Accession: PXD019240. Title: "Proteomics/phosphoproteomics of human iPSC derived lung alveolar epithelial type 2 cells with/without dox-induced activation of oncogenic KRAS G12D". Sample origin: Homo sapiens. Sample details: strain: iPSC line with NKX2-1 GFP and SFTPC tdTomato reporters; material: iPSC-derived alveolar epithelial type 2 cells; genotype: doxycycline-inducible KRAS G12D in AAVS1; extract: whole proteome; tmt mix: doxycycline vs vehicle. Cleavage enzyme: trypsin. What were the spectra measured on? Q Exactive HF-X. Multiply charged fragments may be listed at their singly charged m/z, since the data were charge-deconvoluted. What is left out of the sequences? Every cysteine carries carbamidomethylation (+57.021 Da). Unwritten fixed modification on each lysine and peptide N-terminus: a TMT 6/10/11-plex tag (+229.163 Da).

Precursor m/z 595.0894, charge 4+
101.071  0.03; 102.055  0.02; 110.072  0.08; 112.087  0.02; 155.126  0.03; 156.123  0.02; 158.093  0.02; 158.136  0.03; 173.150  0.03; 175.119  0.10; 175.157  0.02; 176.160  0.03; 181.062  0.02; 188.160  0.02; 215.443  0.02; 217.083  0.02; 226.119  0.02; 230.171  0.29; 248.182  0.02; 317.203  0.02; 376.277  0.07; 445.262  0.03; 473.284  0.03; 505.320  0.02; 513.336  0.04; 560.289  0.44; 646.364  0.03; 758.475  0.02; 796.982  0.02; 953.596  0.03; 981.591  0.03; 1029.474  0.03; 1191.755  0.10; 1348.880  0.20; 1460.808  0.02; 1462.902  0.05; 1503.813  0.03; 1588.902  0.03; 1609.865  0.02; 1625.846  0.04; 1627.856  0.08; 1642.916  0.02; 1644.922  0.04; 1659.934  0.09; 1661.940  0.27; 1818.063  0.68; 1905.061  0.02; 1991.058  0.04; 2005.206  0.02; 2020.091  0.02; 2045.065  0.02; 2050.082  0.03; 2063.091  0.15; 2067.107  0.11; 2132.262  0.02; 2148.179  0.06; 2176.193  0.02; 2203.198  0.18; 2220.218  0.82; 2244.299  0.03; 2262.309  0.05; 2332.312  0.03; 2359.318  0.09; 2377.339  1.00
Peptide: SQDPQEDKKEEK
Certainty: 0.99
Chemical formula: C91[13C]16H177N21[15N]4O34
Precursor mass error: -1.0 ppm
Protein match: Protein NOXP20 (FAM114A1, Q8IWE2)
Organism: Homo sapiens
Measured neutral mass: 2376.328 Da
Residues the ladder does not order: P4-Q5, E6-D7, K8-E10
Fragment ions: 376.277 y1; 505.320 y2; 1348.880 y5; 796.982 y7++; 1818.063 y9; 317.203 b1; 445.262 b2; 560.289 b3; 1029.474 b7; 2377.339 prec; 101.071 imm Q; 102.055 imm E; 230.171 intact tag